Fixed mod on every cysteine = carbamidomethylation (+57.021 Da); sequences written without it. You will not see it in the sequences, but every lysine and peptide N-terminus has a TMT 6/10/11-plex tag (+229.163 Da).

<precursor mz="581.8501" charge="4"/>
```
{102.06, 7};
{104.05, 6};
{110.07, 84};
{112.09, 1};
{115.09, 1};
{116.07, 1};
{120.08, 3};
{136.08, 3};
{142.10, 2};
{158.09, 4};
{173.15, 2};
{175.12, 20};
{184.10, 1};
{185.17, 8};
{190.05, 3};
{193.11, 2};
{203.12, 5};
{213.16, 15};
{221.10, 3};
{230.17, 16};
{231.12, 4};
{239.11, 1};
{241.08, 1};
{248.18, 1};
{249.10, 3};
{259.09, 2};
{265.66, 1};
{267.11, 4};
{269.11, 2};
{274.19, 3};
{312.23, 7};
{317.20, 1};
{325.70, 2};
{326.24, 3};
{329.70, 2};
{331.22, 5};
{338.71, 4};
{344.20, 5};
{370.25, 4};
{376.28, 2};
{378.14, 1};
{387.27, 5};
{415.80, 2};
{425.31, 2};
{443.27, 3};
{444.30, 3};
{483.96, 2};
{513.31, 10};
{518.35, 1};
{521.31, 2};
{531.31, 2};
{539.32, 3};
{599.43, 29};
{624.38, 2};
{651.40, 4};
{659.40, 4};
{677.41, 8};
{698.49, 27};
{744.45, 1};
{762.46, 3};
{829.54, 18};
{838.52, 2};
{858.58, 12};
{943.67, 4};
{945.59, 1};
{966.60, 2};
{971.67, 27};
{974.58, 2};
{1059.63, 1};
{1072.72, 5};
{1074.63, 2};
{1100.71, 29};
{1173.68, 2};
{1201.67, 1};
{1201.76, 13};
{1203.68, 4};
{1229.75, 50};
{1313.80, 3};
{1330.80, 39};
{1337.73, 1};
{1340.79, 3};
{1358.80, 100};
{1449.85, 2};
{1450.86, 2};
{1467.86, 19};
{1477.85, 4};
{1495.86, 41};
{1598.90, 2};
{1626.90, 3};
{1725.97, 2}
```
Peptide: TLGKLEEEHMVIVIVR, probability 99%
PTMs: only the fixed ones
Chemical formula: C99[13C]8H184N24[15N]2O28S
Error: +0.4 ppm
Intensity explained: 86%
Backbone bonds with an ion: 13 of 15
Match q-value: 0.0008
Source protein: Putative RNA-binding protein 15B (RBM15B, Q8NDT2)
Position in protein: 872-887
Order not fixed by the main ion series: G3-K4, I12-V13
Interpreted peaks: 175.12 [y1], 274.19 [y2], 387.27 [y3], 599.43 [y5], 698.49 [y6], 829.54 [y7], 966.60 [y8], 331.22 [b1], 444.30 [b2], 858.58 [b4], 971.67 [b5], 1100.71 [b6], 1229.75 [b7], 1358.80 [b8], 1495.86 [b9], 1626.90 [b10], 1725.97 [b11], 158.09 [y1-NH3], 370.25 [y3-NH3], 1340.79 [b8-H2O], 1477.85 [b9-H2O], 943.67 [a5], 1072.72 [a6], 1201.76 [a7], 1330.80 [a8], 1467.86 [a9], 1598.90 [a10], 185.17 [internal-VI-CO], 203.12 [internal-MV-CO], 213.16 [internal-VI], 231.12 [internal-MV], 239.11 [internal-EH-CO], 241.08 [internal-EE-H2O], 249.10 [internal-EH-H2O], 259.09 [internal-EE], 267.11 [internal-EH], 269.11 [internal-HM], 312.23 [internal-VIV], 326.24 [internal-IVI], 344.20 [internal-MVI], 425.31 [internal-VIVI], 443.27 [internal-MVIV], 102.06 [E immonium], 104.05 [M immonium], 110.07 [H immonium], 112.09 [R-NH3 immonium], 230.17 [cleaved tag]

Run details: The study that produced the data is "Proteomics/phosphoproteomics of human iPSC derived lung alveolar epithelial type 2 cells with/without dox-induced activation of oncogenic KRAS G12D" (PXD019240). Source organism: Homo sapiens. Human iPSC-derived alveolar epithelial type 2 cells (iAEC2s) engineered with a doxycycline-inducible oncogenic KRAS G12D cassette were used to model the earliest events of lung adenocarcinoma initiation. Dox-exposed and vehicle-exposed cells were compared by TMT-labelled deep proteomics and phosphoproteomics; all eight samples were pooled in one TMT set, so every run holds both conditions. Sample details: strain: iPSC line with NKX2-1 GFP and SFTPC tdTomato reporters; material: iPSC-derived alveolar epithelial type 2 cells; genotype: doxycycline-inducible KRAS G12D in AAVS1; extract: whole proteome; tmt mix: doxycycline vs vehicle. Digested with trypsin. Data acquired on Q Exactive HF-X. These are deconvoluted peaks, so an ion of higher charge, the precursor included, can appear at its 1+ m/z.